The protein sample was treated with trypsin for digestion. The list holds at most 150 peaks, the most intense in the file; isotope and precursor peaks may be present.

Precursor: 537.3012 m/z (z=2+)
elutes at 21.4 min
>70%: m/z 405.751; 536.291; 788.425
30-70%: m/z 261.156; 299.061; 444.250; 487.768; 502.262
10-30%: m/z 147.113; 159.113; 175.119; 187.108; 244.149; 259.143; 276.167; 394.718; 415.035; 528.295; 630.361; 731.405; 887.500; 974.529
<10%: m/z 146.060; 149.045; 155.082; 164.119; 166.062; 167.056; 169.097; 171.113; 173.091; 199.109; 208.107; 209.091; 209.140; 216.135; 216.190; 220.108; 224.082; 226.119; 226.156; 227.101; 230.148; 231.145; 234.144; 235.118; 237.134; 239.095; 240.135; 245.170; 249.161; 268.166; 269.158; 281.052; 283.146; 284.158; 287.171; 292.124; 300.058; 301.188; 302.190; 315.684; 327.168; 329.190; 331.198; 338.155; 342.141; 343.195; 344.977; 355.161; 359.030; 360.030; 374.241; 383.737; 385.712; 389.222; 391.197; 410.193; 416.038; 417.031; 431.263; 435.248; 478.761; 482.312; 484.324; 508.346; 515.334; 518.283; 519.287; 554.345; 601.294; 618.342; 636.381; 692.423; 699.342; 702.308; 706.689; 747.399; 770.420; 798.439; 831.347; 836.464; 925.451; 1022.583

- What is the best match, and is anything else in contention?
  VSVGTKPETR, 0.99

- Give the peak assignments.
    159.113 a(2)
  169.097 b(2)-18
  175.119 y(1)
  187.108 b(2)
  199.109 int(PE-28)
  209.091 int(PE-18)
  226.156 int(KP)
  227.101 int(PE)
  230.148 int(TK)
  259.143 y(2)-17
  268.166 b(3)-18
  276.167 y(2)
  287.171 int(GTK)
  315.684 y(5)^2+
  343.195 b(4)
  385.712 y(7)-18^2+
  394.718 y(7)^2+
  435.248 y(8)-18^2+
  444.250 b(5)
  478.761 y(9)-18^2+
  487.768 y(9)^2+
  502.262 y(4)
  528.295 p-18^2+
  630.361 y(5)
  731.405 y(6)
  770.420 y(7)-18
  788.425 y(7)
  798.439 b(8)
  887.500 y(8)
  974.529 y(9)

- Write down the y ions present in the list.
  y1, y2, y4, y5, y6, y7, y8 and y9.

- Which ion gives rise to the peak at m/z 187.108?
  For m/z 187.108, the assignment is b(2): the first 2 residues (VS), charge 1+.

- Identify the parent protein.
  SAM domain-containing protein (AXX17_At5g47350, A0A178UPK1), residues 123 to 132; the same sequence is also encoded elsewhere (other genes: 4).

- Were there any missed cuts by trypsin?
  Missed sites: 0.